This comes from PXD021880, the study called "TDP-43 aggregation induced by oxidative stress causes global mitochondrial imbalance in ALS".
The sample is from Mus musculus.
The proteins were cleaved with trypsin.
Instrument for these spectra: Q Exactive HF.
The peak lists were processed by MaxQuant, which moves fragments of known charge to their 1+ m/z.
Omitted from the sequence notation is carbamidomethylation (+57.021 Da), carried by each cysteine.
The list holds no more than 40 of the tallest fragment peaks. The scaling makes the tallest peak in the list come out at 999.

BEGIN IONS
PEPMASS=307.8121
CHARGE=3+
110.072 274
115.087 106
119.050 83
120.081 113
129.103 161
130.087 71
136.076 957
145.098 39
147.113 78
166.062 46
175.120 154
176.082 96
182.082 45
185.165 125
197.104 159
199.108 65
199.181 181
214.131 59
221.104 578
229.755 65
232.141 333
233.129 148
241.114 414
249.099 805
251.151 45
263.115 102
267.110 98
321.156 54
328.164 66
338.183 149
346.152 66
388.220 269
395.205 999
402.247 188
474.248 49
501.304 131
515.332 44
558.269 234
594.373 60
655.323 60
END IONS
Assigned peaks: y1 +Y = 182.082; y2 +R = 338.183; y3 +G = 395.205; y4 +Y = 558.269; y5 +P = 655.323; y5^2 = 328.164; b2 +EH = 267.110; y2-17 = 321.156; b2-18 = 249.099; b3-18 = 346.152; internal-GR = 214.131; internal-PYGR = 474.248; immonium H = 110.072; immonium Y = 136.076
First choice: EHPYGRY
Confidence in the match: 0.99
Modifications: none; Molecular formula: C42H56N12O12; Calculated mass: 920.4141 Da; Bonds covered: 5 of 6; Order not fixed by the main ion series: E1-H2